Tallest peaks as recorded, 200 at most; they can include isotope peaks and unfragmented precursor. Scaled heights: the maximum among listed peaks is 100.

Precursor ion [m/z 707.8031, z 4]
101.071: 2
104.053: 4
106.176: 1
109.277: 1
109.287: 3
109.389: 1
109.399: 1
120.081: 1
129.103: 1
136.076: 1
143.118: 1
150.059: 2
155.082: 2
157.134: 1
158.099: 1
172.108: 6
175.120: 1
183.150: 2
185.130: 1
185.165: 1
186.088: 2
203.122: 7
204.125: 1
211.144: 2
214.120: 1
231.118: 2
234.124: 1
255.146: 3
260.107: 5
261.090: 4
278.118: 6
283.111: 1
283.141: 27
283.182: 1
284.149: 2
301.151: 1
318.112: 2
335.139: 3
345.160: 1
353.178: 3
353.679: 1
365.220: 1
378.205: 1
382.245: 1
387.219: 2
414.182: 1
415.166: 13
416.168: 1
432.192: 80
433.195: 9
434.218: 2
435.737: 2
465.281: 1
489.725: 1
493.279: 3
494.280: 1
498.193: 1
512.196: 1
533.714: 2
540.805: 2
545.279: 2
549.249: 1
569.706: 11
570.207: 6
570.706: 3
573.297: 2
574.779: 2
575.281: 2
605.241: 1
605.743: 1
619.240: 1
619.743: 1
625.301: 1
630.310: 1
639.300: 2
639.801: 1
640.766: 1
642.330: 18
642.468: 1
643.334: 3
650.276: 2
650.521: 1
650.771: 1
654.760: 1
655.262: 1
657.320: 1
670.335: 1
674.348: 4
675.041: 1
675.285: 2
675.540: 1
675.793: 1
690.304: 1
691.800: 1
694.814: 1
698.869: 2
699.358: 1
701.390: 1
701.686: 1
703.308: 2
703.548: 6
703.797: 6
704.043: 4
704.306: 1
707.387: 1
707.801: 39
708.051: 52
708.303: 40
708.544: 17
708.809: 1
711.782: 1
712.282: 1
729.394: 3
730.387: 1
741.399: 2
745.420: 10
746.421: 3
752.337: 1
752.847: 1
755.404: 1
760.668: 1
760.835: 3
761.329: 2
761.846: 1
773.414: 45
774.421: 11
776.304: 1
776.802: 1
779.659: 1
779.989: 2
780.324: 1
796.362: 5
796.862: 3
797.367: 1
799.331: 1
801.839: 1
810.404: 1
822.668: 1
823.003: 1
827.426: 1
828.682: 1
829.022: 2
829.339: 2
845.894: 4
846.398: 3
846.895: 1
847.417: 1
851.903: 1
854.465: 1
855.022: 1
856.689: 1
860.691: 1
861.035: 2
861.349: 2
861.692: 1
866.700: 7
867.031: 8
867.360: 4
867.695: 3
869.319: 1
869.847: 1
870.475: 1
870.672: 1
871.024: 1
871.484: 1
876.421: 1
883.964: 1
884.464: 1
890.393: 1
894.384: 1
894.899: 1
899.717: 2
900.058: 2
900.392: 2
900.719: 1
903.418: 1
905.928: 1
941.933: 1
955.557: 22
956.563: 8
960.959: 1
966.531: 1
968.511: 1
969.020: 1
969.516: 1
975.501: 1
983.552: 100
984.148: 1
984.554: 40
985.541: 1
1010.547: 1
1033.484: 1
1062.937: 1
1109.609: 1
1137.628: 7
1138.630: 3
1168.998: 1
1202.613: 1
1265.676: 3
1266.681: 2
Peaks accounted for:
mz,ion
175.12,y1+
434.22,y3+
353.18,y5++
489.73,y8++
574.78,y10++
639.30,y11++
796.36,y14++
845.89,y15++
779.66,y21+++
828.68,y22+++
866.70,y23+++
650.28,y23++++
899.72,y24+++
675.04,y24++++
231.12,b2+
345.16,b3+
549.25,b5+
694.81,y12-H2O++
752.34,y13-NH3++
203.12,a2+
703.55,prec-NH3++++
707.80,prec++++
101.07,immonium Q
104.05,immonium M
120.08,immonium F
204.13,a2+ 13C
353.68,y5++ 13C
575.28,y10++ 13C
639.80,y11++ 13C
650.52,y23++++ 13C
650.77,y23++++ 13C2
703.80,prec-NH3++++ 13C
704.04,prec-NH3++++ 13C2
708.05,prec++++ 13C
708.30,prec++++ 13C2
779.99,y21+++ 13C
780.32,y21+++ 13C2
796.86,y14++ 13C
797.37,y14++ 13C2
829.02,y22+++ 13C
846.40,y15++ 13C
846.90,y15++ 13C2
867.03,y23+++ 13C
867.36,y23+++ 13C2
867.70,y23+++ 13C3
900.06,y24+++ 13C
900.39,y24+++ 13C2
900.72,y24+++ 13C3
Call: MVNFGSAMFDVANEEGLASDRDQMR with a calcium ion in place of two protons (+37.947 Da) (unlocalised)
Match probability: 40%
Runners-up: none of these (60%)
Measured neutral mass: 2827.183 Da

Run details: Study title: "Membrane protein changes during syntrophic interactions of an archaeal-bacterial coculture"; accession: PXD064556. The study's record names Nitratidesulfovibrio vulgaris str. Hildenborough and Methanococcus maripaludis S2. Conditions of this sample: treatment: monoculture; material: whole cells; medium: CCMA medium, anaerobic, 37 °C; time: stationary phase. Proteins were proteolysed with trypsin. The instrument in this experiment was Orbitrap Exploris 480; ions were fragmented by HCD.